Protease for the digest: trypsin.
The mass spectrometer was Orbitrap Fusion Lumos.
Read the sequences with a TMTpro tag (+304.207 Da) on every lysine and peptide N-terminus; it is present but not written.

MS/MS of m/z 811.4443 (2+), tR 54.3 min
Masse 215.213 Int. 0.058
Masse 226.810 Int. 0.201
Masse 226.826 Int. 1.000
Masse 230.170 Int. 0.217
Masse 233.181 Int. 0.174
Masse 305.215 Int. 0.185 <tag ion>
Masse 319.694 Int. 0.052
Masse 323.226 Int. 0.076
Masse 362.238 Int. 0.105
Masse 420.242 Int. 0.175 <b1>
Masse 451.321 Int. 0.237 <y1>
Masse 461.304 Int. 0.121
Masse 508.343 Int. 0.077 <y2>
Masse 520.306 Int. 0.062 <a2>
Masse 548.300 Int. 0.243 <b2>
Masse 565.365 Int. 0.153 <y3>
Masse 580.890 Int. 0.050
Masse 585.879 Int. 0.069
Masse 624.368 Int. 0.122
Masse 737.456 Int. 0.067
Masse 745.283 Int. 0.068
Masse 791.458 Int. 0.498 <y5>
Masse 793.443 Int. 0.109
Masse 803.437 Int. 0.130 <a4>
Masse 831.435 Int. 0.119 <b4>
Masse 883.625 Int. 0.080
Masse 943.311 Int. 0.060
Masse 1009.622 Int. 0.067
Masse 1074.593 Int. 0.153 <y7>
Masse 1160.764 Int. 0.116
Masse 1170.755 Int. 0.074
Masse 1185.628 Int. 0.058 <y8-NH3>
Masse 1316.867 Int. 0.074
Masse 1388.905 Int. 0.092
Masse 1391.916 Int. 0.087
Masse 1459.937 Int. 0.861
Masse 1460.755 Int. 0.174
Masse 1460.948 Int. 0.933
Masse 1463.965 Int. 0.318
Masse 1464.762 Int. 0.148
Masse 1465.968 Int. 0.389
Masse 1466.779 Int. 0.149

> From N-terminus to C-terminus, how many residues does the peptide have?
Residues: 9.

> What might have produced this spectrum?
DQPWPEGGK - almost certain

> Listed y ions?
y1, y2, y3, y5 and y7.